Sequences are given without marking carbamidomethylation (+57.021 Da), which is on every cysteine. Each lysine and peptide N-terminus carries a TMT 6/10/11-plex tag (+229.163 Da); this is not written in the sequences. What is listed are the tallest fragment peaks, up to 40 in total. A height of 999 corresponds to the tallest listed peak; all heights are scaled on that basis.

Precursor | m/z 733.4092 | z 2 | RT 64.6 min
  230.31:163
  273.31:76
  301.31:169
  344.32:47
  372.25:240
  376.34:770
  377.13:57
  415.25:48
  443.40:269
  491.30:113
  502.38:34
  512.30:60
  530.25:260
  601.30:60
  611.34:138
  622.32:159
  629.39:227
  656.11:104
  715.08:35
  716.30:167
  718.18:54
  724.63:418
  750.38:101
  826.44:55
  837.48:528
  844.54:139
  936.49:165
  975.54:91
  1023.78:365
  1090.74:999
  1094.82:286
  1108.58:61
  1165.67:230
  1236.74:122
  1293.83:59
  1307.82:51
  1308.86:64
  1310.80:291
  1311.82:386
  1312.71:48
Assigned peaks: 273.31 -> a(1) | 301.31 -> b(1) | 344.32 -> a(2) | 372.25 -> b(2) | 376.34 -> y(1) | 415.25 -> a(3) | 443.40 -> b(3) | 491.30 -> y(2) | 502.38 -> a(4) | 530.25 -> b(4) | 601.30 -> a(5) | 611.34 -> b(5)-H2O | 622.32 -> y(3) | 629.39 -> b(5) | 716.30 -> b(6) | 724.63 -> precursor-H2O^2 | 750.38 -> y(4) | 826.44 -> b(7)-H2O | 837.48 -> y(5) | 844.54 -> b(7) | 936.49 -> y(6) | 975.54 -> b(8) | 1023.78 -> y(7) | 1090.74 -> b(9) | 1094.82 -> y(8) | 1165.67 -> y(9)
Match: AAASVSQMDK
Posterior probability: 0.99
Protein: Single-stranded TG1-3 DNA-binding protein (PAPYR_3937, A0ABQ8UKZ5) | Species: Paratrimastix pyriformis | Observed mass: 1464.804 Da | Cleavage: one end was not made by the enzyme | Stretches of unproven order: none

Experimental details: The sample under study is from Paratrimastix pyriformis. Sample details: material: cells; tmt channels: differential centrifugation subcellular fractions (LOPIT). The peptides result from digestion with trypsin. Note that the data were acquired on Orbitrap Fusion with CID fragmentation. The fragment scans are low resolution (about ±0.5 m/z).